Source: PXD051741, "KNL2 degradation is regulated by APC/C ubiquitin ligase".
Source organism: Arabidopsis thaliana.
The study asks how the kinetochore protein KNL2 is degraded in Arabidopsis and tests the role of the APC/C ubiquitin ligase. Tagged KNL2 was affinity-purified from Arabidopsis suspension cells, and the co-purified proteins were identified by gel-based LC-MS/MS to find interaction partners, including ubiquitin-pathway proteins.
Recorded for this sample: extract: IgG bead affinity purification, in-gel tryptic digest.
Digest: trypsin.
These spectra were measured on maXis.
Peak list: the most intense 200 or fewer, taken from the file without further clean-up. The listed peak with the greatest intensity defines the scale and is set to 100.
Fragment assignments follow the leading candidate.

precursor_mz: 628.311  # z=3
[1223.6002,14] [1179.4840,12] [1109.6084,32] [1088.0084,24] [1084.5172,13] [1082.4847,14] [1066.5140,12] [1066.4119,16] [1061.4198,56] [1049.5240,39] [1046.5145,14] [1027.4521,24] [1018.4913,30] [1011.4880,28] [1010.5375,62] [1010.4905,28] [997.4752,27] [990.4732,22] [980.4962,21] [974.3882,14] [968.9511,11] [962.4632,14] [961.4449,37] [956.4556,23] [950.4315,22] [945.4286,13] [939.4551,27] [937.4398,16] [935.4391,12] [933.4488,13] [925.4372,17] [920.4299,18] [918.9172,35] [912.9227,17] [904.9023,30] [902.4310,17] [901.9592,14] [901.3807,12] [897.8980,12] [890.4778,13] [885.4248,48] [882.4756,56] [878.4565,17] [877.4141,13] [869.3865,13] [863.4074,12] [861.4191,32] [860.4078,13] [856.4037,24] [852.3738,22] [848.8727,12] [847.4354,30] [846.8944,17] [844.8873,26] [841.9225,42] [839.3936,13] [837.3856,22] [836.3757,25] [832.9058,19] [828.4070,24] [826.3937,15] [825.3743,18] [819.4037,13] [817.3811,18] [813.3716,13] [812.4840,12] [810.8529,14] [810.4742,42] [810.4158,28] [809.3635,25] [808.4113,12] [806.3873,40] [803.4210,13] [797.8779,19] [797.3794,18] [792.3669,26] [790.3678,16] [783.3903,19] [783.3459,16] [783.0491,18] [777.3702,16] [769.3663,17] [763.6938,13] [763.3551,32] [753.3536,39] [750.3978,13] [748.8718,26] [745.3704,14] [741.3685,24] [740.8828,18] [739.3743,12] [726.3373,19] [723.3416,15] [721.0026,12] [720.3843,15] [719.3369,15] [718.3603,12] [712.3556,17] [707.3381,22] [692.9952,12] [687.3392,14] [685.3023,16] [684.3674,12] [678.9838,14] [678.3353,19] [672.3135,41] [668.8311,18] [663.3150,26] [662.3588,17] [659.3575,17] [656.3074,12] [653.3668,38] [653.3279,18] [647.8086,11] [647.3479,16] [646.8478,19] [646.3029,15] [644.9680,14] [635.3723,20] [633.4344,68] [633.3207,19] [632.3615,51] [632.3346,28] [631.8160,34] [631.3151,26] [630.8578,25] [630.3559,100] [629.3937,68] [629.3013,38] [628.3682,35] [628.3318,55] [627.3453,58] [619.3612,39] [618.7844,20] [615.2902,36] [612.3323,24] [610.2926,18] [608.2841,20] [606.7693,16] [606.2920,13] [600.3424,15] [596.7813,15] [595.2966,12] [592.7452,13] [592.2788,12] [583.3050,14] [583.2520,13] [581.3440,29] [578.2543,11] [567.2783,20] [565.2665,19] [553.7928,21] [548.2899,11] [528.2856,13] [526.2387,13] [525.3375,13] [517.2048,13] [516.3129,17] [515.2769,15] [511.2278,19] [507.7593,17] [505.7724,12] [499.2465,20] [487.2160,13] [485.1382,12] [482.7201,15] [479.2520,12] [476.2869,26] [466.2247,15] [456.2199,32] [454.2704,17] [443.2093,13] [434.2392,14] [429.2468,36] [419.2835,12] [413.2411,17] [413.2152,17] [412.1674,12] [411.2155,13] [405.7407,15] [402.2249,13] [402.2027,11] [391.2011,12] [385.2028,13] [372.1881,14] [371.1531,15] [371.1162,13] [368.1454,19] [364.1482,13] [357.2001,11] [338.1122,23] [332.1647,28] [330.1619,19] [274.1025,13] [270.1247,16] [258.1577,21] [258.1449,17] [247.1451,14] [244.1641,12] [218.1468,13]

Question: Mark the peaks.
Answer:
y4	516.3129
y5 +H	653.3668
y8 +SAA	882.4756
y9 +Q	1010.5375
y9++	505.7724
y10 +V	1109.6084
y11++ +N	612.3323
y14++ +SDA	748.8718
y15++ +D	806.3873
y16++ +A	841.9225
y17++ +S	885.4248
y5-H2O	635.3723
y15-H2O++	797.3794
y16-H2O++	832.9058
a3	244.1641
y15-H2O++ 13C	797.8779

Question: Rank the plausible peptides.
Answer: LSADSDANVQSAAHLLDR
P(correct): 99%

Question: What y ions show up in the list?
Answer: y4, y5, y8, y9, y10, y11, y14, y15, y16 and y17.

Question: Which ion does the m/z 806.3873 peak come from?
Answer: The m/z 806.3873 peak is y15++, meaning the last 15 residues (DSDANVQSAAHLLDR), charge 2+.

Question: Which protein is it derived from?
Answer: Protein VAC14 homolog (VAC14, Q9ZU97), residues 140 to 157 (other genes whose proteins hold it: 3).